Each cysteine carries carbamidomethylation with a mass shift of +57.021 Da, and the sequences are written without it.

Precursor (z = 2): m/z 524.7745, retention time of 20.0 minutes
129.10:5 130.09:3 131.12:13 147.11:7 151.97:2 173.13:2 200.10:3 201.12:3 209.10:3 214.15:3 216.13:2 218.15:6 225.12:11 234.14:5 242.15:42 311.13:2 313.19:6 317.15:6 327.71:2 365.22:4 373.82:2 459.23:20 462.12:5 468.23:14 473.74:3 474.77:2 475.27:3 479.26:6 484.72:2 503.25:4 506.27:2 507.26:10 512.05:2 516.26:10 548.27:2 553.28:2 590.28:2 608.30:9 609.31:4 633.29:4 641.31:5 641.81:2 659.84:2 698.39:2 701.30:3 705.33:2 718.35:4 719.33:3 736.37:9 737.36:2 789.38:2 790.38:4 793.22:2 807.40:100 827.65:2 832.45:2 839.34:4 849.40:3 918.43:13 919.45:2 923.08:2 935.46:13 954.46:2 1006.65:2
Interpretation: IQAQENFAK, high
Modified residues: none | Chemical formula: C46H73N13O15 | Monoisotopic mass: 1047.5349 Da | Intensity explained: 69% | Neutral mass: 1047.534 Da | Stretches of unproven order: none
Labelled peaks:
| m/z | ion |
|---|---|
| 807.40 | y7 |
| 242.15 | b2 |
| 459.23 | y8-18^2 |
| 468.23 | y8^2 |
| 935.46 | y8 |
| 918.43 | y8-17 |
| 225.12 | b2-17 |
| 516.26 | precursor-17^2 |
| 608.30 | y5 |
| 736.37 | y6 |
| 147.11 | y1 |
| 313.19 | b3 |
| 218.15 | y2 |
| 479.26 | y4 |
| 129.10 | y1-18 |
| 718.35 | y6-18 |
| 365.22 | y3 |
| 719.33 | y6-17 |
| 201.12 | y2-17 |
| 130.09 | y1-17 |
| 214.15 | a2 |
| 200.10 | internal QA |
| 789.38 | y7-18 |

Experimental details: Conditions of this sample: run type: standard. Fragmentation used: HCD. Source: synthetic peptides.